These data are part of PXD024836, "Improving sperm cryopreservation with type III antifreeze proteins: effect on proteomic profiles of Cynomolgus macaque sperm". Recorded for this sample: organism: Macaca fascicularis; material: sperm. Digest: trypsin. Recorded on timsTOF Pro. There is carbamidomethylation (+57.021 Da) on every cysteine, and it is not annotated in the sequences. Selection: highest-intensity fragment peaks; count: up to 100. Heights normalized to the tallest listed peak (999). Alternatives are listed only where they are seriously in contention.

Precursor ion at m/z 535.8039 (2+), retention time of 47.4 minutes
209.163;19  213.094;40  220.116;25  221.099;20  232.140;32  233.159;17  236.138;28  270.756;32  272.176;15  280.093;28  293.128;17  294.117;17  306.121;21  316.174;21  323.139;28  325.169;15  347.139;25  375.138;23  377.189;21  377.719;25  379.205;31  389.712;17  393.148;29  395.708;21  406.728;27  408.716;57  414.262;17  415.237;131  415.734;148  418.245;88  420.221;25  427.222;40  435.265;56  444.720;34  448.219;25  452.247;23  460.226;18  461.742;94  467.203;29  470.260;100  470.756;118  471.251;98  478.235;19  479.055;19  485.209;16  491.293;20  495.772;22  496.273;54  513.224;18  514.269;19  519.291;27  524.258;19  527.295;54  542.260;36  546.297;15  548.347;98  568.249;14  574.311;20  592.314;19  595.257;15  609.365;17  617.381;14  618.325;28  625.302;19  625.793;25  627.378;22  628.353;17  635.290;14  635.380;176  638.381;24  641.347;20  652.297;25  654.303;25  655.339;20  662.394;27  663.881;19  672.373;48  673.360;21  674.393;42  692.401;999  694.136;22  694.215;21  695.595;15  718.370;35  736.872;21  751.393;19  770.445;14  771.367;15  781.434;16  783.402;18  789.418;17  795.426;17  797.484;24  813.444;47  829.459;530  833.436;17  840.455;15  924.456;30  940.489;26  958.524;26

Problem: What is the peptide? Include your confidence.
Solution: {"LQHGSLFLR": "very strong"}

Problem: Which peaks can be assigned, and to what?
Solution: 435.265 y3 | 548.347 y4 | 635.380 y5 | 692.401 y6 | 829.459 y7 | 415.237 y7^2 | 379.205 b3 | 783.402 b7 | 418.245 y3-NH3 | 674.393 y6-H2O | 940.489 y8-NH3 | 470.260 y8-H2O^2 | 470.756 y8-NH3^2 | 618.325 b6-H2O | 527.295 precursor-NH3^2

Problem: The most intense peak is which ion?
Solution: m/z 692.401 = y6; the last 6 residues (GSLFLR), charge 1+.

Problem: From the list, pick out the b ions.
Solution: b3 and b7.

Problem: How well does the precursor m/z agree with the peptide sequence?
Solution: From the calculated m/z, 535.8089, an error of -9.3 ppm follows.